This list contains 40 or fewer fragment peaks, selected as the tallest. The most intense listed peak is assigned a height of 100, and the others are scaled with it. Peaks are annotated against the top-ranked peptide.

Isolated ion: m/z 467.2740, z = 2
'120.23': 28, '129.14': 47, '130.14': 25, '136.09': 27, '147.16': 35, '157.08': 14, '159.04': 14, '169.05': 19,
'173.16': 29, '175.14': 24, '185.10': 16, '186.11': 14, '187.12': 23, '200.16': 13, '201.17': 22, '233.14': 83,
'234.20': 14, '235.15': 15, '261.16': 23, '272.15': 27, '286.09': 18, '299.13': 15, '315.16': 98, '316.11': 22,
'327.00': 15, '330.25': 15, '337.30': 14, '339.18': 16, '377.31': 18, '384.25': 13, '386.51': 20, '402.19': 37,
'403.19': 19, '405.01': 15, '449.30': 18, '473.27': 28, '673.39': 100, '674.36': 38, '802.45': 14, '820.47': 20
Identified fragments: no assignments
Candidate sequences: not identified

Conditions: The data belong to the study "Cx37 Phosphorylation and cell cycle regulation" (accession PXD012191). The sample under study is from Mus musculus. Experimental condition: strain: iRin37-WT (rat insulinoma cell line); material: cells, immunoprecipitated Cx37 gel band; genotype: doxycycline-inducible wild type Cx37; time: 24 h doxycycline induction; extract: Cx37 immunoprecipitation, in-gel trypsin digest. These spectra were measured on Orbitrap Fusion Lumos. Fragment m/z values are accurate only to about 0.5.